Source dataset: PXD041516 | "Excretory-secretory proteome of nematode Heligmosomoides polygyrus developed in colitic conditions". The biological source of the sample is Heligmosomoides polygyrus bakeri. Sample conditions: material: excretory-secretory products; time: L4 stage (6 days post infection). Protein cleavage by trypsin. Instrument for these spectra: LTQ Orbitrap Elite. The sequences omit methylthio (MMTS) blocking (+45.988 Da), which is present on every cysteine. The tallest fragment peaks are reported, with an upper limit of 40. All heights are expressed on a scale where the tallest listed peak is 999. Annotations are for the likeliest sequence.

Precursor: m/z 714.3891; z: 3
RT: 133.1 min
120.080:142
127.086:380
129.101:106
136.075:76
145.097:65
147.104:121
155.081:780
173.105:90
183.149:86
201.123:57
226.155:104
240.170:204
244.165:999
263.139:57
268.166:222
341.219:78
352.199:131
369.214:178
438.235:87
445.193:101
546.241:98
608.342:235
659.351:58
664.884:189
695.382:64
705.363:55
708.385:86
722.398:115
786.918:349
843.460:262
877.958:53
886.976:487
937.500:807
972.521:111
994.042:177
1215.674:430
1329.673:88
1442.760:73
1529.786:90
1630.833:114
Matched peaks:
| m/z | ion |
|---|---|
| 244.17 | y2 |
| 1215.67 | y10 |
| 608.34 | y10^2+ |
| 664.88 | y11^2+ |
| 722.40 | y12^2+ |
| 786.92 | y13^2+ |
| 843.46 | y14^2+ |
| 886.98 | y15^2+ |
| 937.50 | y16^2+ |
| 994.04 | y17^2+ |
| 695.38 | y18^3+ |
| 155.08 | b2 |
| 268.17 | b3 |
| 369.21 | b4 |
| 129.10 | y1-H2O |
| 226.16 | y2-H2O |
| 438.24 | b5-H2O |
| 127.09 | a2 |
| 240.17 | a3 |
| 341.22 | a4 |
| 708.39 | p-H2O^3+ |
| 201.12 | int SI |
| 445.19 | int SIED |
| 136.08 | Imm-Y |
Top candidate: GPITSIEDIPAEYRELIPK - 0.99
Molecular formula: C97H157N23O31 | Matched intensity: 82% | Cleavages seen: 10 of 18 | Source protein: Fatty-acid and retinol-binding protein 1 (HPBE_LOCUS23575, A0A183GLK6) | Organism: Heligmosomoides polygyrus | Termini: one end was not made by the enzyme | Residues the ladder does not order: P10-I17, P18-K19